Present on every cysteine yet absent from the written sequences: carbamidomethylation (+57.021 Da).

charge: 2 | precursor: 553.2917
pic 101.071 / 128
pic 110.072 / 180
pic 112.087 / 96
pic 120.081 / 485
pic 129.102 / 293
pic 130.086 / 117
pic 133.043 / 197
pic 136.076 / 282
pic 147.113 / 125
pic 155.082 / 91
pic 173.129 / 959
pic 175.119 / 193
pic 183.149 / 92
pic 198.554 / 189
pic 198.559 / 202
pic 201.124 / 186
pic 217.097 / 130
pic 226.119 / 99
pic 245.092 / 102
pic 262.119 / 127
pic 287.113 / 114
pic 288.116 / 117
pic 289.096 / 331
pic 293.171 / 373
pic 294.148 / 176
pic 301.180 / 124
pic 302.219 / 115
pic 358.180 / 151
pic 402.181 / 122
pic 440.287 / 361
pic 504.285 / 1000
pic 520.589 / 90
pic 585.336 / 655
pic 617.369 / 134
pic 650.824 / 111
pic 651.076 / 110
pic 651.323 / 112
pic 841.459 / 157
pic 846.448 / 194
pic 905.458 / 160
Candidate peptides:
1. TVCQIPLM(ox)K (99%)
Mods: oxidation on M8
Chemical formula: C47H84N12O14S2
Theoretical neutral mass: 1104.5671 Da
Precursor error: +1.5 ppm
Measured neutral mass: 1104.569 Da
Order taken from the database: T1-V2, C3-Q4, P6-L7
Fragment assignments: {"101.071": "imm Q", "129.102": "y1-H2O", "130.086": "y1-NH3", "133.043": "imm C(cam)", "147.113": "y1", "173.129": "a2", "201.124": "b2", "294.148": "y2", "358.180": "int PLM(ox)", "402.181": "int CQI", "440.287": "y4-CH4SO", "504.285": "y4", "617.369": "y5", "841.459": "y7-CH4SO", "905.458": "y7"}

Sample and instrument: The sample is from Homo sapiens. The digestion used trypsin. Fragmentation | HCD.